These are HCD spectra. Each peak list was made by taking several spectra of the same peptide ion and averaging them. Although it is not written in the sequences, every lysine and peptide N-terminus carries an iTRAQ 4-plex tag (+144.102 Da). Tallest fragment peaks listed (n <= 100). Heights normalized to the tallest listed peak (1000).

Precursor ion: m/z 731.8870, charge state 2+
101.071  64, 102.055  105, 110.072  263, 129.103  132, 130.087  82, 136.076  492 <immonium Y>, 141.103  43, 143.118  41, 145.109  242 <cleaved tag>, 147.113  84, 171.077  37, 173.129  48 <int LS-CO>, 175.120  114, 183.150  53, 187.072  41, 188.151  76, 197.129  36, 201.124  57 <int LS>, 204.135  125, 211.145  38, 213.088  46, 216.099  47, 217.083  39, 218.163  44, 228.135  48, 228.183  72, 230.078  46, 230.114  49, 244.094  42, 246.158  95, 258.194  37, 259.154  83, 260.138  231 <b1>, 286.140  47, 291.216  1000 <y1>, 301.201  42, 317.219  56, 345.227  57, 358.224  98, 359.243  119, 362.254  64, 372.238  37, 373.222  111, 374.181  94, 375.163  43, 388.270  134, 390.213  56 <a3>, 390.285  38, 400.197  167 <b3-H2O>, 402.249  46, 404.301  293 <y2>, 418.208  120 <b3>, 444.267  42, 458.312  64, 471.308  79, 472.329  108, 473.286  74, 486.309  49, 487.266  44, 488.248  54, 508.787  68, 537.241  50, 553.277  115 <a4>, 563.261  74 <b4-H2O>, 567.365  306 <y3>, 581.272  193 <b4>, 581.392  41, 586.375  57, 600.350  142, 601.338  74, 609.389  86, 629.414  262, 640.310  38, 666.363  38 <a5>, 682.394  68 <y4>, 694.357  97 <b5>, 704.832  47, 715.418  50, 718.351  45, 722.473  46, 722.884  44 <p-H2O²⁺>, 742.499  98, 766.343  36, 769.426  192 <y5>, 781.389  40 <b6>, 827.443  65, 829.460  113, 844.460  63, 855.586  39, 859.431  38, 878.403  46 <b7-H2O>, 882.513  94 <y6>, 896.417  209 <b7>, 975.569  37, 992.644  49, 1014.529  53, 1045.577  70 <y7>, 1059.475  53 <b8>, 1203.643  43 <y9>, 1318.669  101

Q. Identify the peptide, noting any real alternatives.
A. DGTYLSDYIK
Assignment confidence: 99%

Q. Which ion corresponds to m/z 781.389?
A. The ion b6 accounts for m/z 781.389: the first 6 residues (DGTYLS), charge 1+.

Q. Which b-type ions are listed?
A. b1, b3, b4, b5, b6, b7 and b8.

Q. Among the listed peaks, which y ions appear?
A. y1, y2, y3, y4, y5, y6, y7 and y9.